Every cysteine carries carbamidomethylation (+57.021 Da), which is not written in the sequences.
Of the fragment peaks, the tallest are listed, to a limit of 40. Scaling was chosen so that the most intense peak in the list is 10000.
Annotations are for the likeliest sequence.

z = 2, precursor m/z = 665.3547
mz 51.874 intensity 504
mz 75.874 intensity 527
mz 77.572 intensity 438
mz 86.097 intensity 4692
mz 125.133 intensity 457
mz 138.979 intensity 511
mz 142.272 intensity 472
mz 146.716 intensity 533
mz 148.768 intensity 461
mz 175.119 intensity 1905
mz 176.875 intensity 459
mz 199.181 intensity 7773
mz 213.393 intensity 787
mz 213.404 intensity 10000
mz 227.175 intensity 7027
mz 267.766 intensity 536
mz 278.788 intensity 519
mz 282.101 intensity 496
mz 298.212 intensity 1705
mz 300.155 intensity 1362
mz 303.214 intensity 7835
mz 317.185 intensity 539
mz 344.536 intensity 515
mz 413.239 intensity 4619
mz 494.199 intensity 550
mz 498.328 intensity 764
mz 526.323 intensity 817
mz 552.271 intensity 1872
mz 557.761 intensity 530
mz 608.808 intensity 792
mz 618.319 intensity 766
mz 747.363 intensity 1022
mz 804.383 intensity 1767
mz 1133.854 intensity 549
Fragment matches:
303.21 → y2+
199.18 → a2+
227.18 → b2+
86.10 → imm L/I
413.24 → b4+
175.12 → y1+
552.27 → y10++
804.38 → y7+
298.21 → b3+
300.16 → internal LAD
747.36 → y6+
526.32 → b5+
608.81 → y11++
618.32 → y5+
498.33 → a5+
Interpretation: LLADLGEEADKR
Est. probability: 99%
Explained intensity: 70% | Backbone bonds with an ion: 9 of 11 | Protein: Probable phosphatase HAD1 (HAD1, J9VX38) | Protein's organism: Cryptococcus neoformans | Observed mass: 1328.695 Da | Order not fixed by the main ion series: E8-D10

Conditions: The biological material was derived from Cryptococcus neoformans VNI. Experimental condition: strain: clinical isolate 2807 (VNI); material: cytoplasmic protein extract of yeast cells; medium: minimal medium. Proteolytic enzyme: trypsin. The instrument was Q Exactive HF.